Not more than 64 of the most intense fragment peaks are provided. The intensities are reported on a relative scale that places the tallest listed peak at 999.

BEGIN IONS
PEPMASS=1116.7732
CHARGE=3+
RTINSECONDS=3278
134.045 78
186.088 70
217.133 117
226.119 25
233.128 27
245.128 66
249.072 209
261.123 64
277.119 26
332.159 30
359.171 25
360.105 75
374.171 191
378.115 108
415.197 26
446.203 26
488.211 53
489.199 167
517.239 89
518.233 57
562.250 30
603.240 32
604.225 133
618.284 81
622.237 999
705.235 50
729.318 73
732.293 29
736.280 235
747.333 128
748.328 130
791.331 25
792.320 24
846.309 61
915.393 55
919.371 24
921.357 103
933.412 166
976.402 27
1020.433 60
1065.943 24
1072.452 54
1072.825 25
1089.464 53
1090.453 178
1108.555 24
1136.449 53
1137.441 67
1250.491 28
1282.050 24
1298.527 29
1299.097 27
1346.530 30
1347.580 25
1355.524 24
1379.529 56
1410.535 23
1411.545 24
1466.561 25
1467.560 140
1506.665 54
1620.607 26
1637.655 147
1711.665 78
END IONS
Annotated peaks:
134.045 y1
186.088 b2
217.133 internal PF-CO
226.119 internal QP
233.128 internal PY-CO
245.128 internal PF
249.072 y2
261.123 internal PY
277.119 internal FE
332.159 internal PYA
359.171 internal NPF
360.105 y3-H2O
374.171 internal PFE
378.115 y3
446.203 b4
488.211 internal ATEW
489.199 internal PFED
517.239 b5
562.250 internal PYATE
604.225 y5-H2O
618.284 b6
622.237 y5
729.318 b7-H2O
736.280 y6
747.333 b7
748.328 internal PYATEW
915.393 b8-H2O
921.357 y9
933.412 b8
1020.433 b9
1137.441 y11
1250.491 b11
1379.529 b12
1410.535 y14
1411.545 y14 13C
1466.561 b13
1467.560 y15
1620.607 b15-NH3
1637.655 b15
1711.665 y17
Peptide call: GQPYATEWSDDESGNPFGGSETN(deam)GGANPFEDD
Confidence: 98%
Modifications: deamidation on N23
Formula: C141H190N36O60
Theoretical neutral mass: 3347.2923 Da
Error: +1.6 ppm
Bonds covered: 20 of 31
Protein match: Protein kinase C and casein kinase substrate in neurons protein 1 (PACSIN1, Q9BY11)
Position in protein: 353-384
Taxon: Homo sapiens

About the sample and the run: The specimen is from Homo sapiens. Which fragmentation method? HCD.